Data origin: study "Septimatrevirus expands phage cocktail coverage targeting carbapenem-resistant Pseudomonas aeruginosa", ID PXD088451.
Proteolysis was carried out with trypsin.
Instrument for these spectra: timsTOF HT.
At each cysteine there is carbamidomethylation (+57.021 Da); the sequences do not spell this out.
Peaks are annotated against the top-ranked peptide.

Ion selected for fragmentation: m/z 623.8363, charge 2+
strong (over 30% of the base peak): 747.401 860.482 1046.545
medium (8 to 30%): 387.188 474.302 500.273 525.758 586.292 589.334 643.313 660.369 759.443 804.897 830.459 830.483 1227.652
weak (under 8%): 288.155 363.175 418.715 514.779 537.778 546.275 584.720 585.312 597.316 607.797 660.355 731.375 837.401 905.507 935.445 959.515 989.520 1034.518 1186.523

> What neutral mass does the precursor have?
Take the m/z, subtract 1.00728, multiply what remains by 2, and you get 1245.658 Da.

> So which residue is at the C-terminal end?
Arginine [R].

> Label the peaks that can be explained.
474.302 → y4
589.334 → y5
660.369 → y6
747.401 → y7
860.482 → y8
989.520 → y9
1046.545 → y10
387.188 → b4
500.273 → b5
514.779 → y10-H2O 2+

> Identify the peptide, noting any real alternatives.
SIGEISADSLVR, probability 99%

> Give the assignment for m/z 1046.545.
At m/z 1046.545 the ion is y10, which denotes the last 10 residues (GEISADSLVR), charge 1+.

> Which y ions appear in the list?
y4, y5, y6, y7, y8, y9 and y10.

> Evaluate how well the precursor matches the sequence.
Expected m/z 623.8355; deviation +1.3 ppm.

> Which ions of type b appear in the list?
b4 and b5.